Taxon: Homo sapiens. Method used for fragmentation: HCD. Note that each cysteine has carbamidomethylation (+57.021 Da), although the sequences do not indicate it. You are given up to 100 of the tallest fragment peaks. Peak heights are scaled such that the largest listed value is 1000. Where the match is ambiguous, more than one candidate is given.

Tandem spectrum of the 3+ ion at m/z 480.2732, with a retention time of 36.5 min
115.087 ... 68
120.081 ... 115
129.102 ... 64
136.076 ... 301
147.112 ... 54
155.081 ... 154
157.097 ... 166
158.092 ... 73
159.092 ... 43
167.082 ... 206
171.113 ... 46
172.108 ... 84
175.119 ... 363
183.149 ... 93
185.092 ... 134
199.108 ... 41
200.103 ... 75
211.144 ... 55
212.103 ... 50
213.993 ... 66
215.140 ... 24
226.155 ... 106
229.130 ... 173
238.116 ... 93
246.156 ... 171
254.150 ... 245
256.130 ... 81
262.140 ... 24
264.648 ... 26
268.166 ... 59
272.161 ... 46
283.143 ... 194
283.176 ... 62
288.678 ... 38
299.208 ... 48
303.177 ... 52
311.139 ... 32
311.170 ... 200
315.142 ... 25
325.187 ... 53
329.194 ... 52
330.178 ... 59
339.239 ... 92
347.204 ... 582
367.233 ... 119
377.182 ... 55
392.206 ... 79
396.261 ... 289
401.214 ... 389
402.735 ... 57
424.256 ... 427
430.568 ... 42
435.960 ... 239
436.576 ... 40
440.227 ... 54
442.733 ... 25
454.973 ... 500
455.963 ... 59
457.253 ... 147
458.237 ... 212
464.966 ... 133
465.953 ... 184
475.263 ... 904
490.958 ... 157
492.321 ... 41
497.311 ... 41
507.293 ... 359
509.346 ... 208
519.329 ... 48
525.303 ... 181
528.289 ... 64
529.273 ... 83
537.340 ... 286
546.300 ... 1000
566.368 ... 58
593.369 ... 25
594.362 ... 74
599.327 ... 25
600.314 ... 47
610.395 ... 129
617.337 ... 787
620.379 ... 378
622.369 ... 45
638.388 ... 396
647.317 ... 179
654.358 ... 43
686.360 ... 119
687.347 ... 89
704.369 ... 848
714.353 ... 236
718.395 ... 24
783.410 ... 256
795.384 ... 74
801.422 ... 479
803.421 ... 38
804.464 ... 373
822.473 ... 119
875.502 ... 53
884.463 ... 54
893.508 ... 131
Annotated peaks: 129.102 -> internal GV-CO, 155.081 -> internal PG, 157.097 -> internal GV, 158.092 -> y1-NH3, 167.082 -> internal PS-H2O, 171.113 -> internal GL, 172.108 -> internal AQ-CO, 175.119 -> y1, 183.149 -> a2, 185.092 -> internal PS, 199.108 -> internal TP, 200.103 -> internal AQ, 211.144 -> b2, 215.140 -> internal LT, 229.130 -> y2-NH3, 246.156 -> y2, 254.150 -> internal PGV, 256.130 -> internal PSA, 264.648 -> y5-H2O++, 268.166 -> b3, 272.161 -> internal GLT, 311.170 -> internal PGVG, 329.194 -> y3-H2O, 330.178 -> y3-NH3, 339.239 -> a4, 347.204 -> y3, 367.233 -> b4, 392.206 -> y8-H2O++, 396.261 -> a5, 401.214 -> y8++, 424.256 -> b5, 442.733 -> y9-H2O++, 457.253 -> y4-H2O, 458.237 -> y4-NH3, 475.263 -> y4, 509.346 -> a6, 519.329 -> b6-H2O, 525.303 -> internal PGVGLT, 528.289 -> y5-H2O, 529.273 -> y5-NH3, 537.340 -> b6, 546.300 -> y5, 599.327 -> y6-H2O, 600.314 -> y6-NH3, 610.395 -> a7, 617.337 -> y6, 620.379 -> b7-H2O, 638.388 -> b7, 654.358 -> y14-H2O++, 686.360 -> y7-H2O, 687.347 -> y7-NH3, 704.369 -> y7, 783.410 -> y8-H2O, 801.422 -> y8, 804.464 -> b9-H2O, 822.473 -> b9, 875.502 -> b10-H2O, 884.463 -> y9-H2O, 893.508 -> b10
Shortlist:
1. LPGVGLTPSAAQTAR (strong, 95%)
Theoretical neutral mass: 1437.7940 Da
Precursor mass error: +2.6 ppm
Share of listed intensity explained: 75%
Bond coverage: 13 of 14
Precursor neutral mass: 1437.798 Da